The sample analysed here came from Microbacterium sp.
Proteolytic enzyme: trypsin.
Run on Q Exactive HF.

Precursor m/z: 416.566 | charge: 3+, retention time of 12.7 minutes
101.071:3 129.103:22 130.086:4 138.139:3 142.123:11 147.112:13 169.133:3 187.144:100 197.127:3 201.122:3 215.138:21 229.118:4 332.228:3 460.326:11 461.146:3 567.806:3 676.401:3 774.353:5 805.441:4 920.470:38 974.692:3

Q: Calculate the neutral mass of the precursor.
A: 1246.676 Da [(m/z − 1.00728) × 3].

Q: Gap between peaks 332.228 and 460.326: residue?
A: The gap equals 128.098 and corresponds to lysine (K), which has a residue mass of 128.095.

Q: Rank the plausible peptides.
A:
  ITIDETDKGKK (0.99)

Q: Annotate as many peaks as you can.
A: y1-H2O = 129.103, y1-NH3 = 130.086, y1 = 147.112, a2 = 187.144, b2-H2O = 197.127, internal ID-CO = 201.122, b2 = 215.138, internal ID = 229.118, y3 = 332.228, y4 = 460.326, y10++ = 567.806, y6 = 676.401, y7 = 805.441, y8 = 920.470

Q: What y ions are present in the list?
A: y1, y3, y4, y6, y7, y8 and y10.

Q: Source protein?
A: DNA-directed RNA polymerase subunit beta' (rpoC, A0AAJ5VCT3, Microbacterium maritypicum), residues 1038 to 1048.